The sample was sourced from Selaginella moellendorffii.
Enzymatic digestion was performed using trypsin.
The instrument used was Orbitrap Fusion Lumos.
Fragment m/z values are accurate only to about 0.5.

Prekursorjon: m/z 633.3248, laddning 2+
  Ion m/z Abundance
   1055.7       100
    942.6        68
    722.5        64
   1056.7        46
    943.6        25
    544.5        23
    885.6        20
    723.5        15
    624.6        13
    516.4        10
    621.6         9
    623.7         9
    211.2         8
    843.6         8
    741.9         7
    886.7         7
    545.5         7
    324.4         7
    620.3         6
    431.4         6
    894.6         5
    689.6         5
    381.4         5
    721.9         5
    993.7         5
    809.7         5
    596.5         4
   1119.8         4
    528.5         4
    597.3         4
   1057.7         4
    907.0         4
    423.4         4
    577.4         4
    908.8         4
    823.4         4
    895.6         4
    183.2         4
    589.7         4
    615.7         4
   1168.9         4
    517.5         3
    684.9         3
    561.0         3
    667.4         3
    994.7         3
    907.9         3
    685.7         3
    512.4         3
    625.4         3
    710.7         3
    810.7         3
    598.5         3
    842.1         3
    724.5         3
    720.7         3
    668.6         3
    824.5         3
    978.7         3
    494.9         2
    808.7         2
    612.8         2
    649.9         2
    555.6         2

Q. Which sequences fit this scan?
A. PIIGYPSDFEK
Match confidence: confident

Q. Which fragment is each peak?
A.
183.2: a2
211.2: b2
324.4: b3
381.4: b4
423.4: y3
516.4: a5
528.5: y9(2+)
544.5: b5
545.5: b5 M+1
624.6: p-18(2+)
722.5: y6
723.5: y6 M+1
843.6: b8
885.6: y7
886.7: y7 M+1
942.6: y8
943.6: y8 M+1
1055.7: y9
1056.7: y9 M+1
1119.8: b10

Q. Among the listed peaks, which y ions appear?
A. y3, y6, y7, y8 and y9.

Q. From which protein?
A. PUM-HD domain-containing protein (SELMODRAFT_440485, D8RDM2), residues 315 to 325 (other genes whose proteins hold it: 1).